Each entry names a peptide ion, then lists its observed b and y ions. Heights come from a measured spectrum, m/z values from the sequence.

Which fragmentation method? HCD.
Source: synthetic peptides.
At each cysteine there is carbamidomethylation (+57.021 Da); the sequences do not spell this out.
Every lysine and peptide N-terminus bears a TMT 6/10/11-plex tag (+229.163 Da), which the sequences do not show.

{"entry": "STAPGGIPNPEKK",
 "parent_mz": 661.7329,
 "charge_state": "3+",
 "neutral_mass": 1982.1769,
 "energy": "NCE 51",
 "x": [317.202,367.270,376.276,418.250,480.318,489.287,585.866,586.340,643.361,700.383,733.534,813.467,862.576,959.629,1073.672,1170.725],
 "ab": [0.610,0.020,0.300,0.890,0.050,1.000,0.020,0.050,0.330,0.520,0.080,0.070,0.020,0.090,0.010,0.020],
 "assignment": ["b1","y2++","y1","b2","y4++","b3","y6++","b4","b5","b6","y2","b7","y3","y4","y5","y6"]}

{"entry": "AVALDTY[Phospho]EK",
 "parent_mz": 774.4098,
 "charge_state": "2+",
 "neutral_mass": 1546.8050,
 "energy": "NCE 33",
 "x": [301.207,376.276,400.276,471.313,505.318,584.397,699.424,748.348,800.472,849.396,964.423,1077.507,1148.544,1172.544,1247.612],
 "ab": [0.920,0.570,0.940,0.840,0.210,0.540,1.000,0.110,0.120,0.810,0.530,0.330,0.550,0.210,0.280],
 "assignment": ["b1","y1","b2","b3","y2","b4","b5","y3","b6","y4","y5","y6","y7","b8","y8"]}

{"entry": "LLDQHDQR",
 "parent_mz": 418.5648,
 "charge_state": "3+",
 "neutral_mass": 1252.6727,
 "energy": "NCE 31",
 "x": [175.119,278.135,303.178,342.165,343.254,418.204,418.745,456.220,456.338,476.258,555.263,571.365,683.322,699.424,798.349,911.433],
 "ab": [0.110,0.280,0.940,0.050,0.230,0.320,0.050,0.030,0.170,0.150,0.200,1.000,0.020,0.210,0.020,0.010],
 "assignment": ["y1","y4++","y2","y5++","b1","y3","b5++","y7++","b2","b6++","y4","b3","y5","b4","y6","y7"]}

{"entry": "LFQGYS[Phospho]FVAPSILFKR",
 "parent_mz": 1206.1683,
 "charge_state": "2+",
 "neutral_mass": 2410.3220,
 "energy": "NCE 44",
 "x": [175.119,343.254,490.323,532.377,580.871,618.381,675.403,679.445,792.529,838.466,905.613,992.645,1089.698,1160.735,1259.804,1406.872],
 "ab": [0.250,1.000,0.530,0.090,0.020,0.430,0.300,0.070,0.080,0.120,0.040,0.030,0.200,0.130,0.060,0.040],
 "assignment": ["y1","b1","b2","y2","y8++","b3","b4","y3","y4","b5","y5","y6","y7","y8","y9","y10"]}

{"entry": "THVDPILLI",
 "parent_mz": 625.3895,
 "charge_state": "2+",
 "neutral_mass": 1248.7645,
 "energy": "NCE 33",
 "x": [245.186,341.690,390.216,446.758,468.277,503.300,559.842,567.345,682.372,779.425,892.509,1005.593],
 "ab": [0.110,0.310,0.620,1.000,0.040,0.380,0.020,0.070,0.370,0.040,0.130,0.100],
 "assignment": ["y2","b4++","b5++","b6++","b2","b7++","b8++","b3","b4","b5","b6","b7"]}

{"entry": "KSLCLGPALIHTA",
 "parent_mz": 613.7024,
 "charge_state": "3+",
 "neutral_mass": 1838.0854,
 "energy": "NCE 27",
 "x": [191.103,294.218,328.162,337.734,394.276,441.246,474.291,530.833,559.344,643.389,699.931,722.420,756.473,779.441,825.002],
 "ab": [0.100,0.020,0.440,0.010,0.060,0.040,0.070,0.100,0.170,0.590,1.000,0.010,0.870,0.010,0.030],
 "assignment": ["y2","b1++","y3","b2++","b3++","y4","b4++","b5++","b6++","b8++","b9++","y7","b10++","y8","b11++"]}

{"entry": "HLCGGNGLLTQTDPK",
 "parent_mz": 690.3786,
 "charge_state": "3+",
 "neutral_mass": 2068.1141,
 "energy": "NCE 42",
 "x": [237.168,320.676,349.186,367.229,376.276,377.697,434.718,463.229,473.328,480.313,588.355,640.344,689.403,697.365,754.387,868.430,925.451,1038.535],
 "ab": [0.050,0.040,0.040,0.210,0.180,0.060,0.170,0.470,1.000,0.140,0.040,0.050,0.040,0.020,0.040,0.050,0.120,0.040],
 "assignment": ["y2++","b3++","b4++","b1","y1","b5++","b6++","b7++","y2","b2","y3","b3","y4","b4","b5","b6","b7","b8"]}

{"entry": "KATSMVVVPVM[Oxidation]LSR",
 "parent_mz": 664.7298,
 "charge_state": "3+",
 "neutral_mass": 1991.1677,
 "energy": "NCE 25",
 "x": [359.699,380.260,423.776,489.296,538.831,588.365,637.899,718.392],
 "ab": [0.143,0.143,0.143,0.286,0.714,0.857,1.000,0.428],
 "assignment": ["y6++","b3++","b4++","b5++","b6++","b7++","b8++","y6"]}

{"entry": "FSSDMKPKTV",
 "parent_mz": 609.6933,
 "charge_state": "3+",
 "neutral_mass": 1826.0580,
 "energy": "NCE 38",
 "x": [219.134,377.239,464.271,515.855,551.303,576.392,577.818,581.375,626.344,638.889,666.330,673.445,682.405,725.921,797.370,1154.628],
 "ab": [0.010,0.200,0.070,0.080,0.040,0.020,0.360,1.000,0.020,0.030,0.590,0.540,0.050,0.210,0.050,0.020],
 "assignment": ["y2","b1","b2","y5++","b3","y3","b6++","y6++","b7++","y7++","b4","y4","y8++","y9++","b5","b6"]}

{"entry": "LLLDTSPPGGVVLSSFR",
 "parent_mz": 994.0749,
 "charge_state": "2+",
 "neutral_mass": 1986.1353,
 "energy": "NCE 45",
 "x": [175.119,322.187,343.254,409.219,456.338,496.251,569.422,609.336,684.449,708.404,785.497,807.472,864.494,872.529,921.515,1018.568,1115.621,1180.677,1202.653,1303.700],
 "ab": [0.280,0.070,1.000,0.090,0.470,0.060,0.150,0.050,0.450,0.040,0.090,0.010,0.030,0.120,0.030,0.060,0.120,0.020,0.030,0.080],
 "assignment": ["y1","y2","b1","y3","b2","y4","b3","y5","b4","y6","b5","y7","y8","b6","y9","y10","y11","b10","y12","y13"]}

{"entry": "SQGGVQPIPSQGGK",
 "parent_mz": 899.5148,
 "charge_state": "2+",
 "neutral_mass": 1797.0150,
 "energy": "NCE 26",
 "x": [317.202,376.276,433.297,445.261,490.319,502.282,506.803,559.304,570.832,618.377,658.372,705.409,741.417,786.431,802.462,883.484,915.546,996.568,1012.599,1140.657,1180.652,1239.726,1296.747,1308.711,1353.769,1365.732,1422.754,1481.827],
 "ab": [0.060,0.040,0.040,0.090,0.140,0.050,0.010,0.060,0.010,0.050,0.280,0.030,0.020,0.650,1.000,0.050,0.030,0.710,0.570,0.120,0.030,0.020,0.030,0.060,0.070,0.020,0.030,0.020],
 "assignment": ["b1","y1","y2","b2","y3","b3","y8++","b4","y9++","y4","b5","y5","y13++","b6","y6","b7","y7","b8","y8","y9","b10","y10","y11","b11","y12","b12","b13","y13"]}

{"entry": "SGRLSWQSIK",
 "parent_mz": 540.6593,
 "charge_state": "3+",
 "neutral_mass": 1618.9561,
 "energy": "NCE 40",
 "x": [245.184,265.666,317.202,322.208,365.724,374.224,376.276,458.764,489.360,522.793,530.325,566.309,576.392,622.851,643.409,652.388,704.450,730.441,890.530,916.520,977.562,1044.579,1090.646,1131.611,1244.695],
 "ab": [0.030,0.250,0.070,0.020,0.090,0.050,1.000,0.080,0.390,0.240,0.070,0.320,0.990,0.140,0.050,0.060,0.310,0.050,0.070,0.050,0.060,0.040,0.040,0.040,0.030],
 "assignment": ["y2++","b3++","b1","b4++","b5++","b2","y1","b6++","y2","b7++","b3","b8++","y3","b9++","b4","y9++","y4","b5","y5","b6","y6","b7","y7","b8","b9"]}

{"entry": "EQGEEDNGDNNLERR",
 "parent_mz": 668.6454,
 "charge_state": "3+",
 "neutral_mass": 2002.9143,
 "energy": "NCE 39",
 "x": [166.114,175.119,230.635,287.177,331.220,344.198,359.213,401.220,458.733,460.263,487.271,544.266,573.347,601.779,666.300,673.335,687.390,730.822,759.332,801.433,802.378,823.362,915.409,917.405,973.481,1031.448,1087.524,1088.469,1203.496,1317.539,1431.582],
 "ab": [0.540,0.890,0.020,0.070,0.390,0.200,0.500,1.000,0.040,0.060,0.470,0.880,0.040,0.090,0.070,0.700,0.040,0.020,0.050,0.100,0.310,0.060,0.140,0.710,0.020,0.070,0.040,0.060,0.210,0.030,0.030],
 "assignment": ["y2++","y1","y3++","y4++","y2","y5++","b1","y6++","y7++","y3","b2","y9++","y4","y10++","y11++","b4","y5","y12++","y13++","y6","b5","y14++","b14++","b6","y8","b7","y9","b8","b9","b10","b11"]}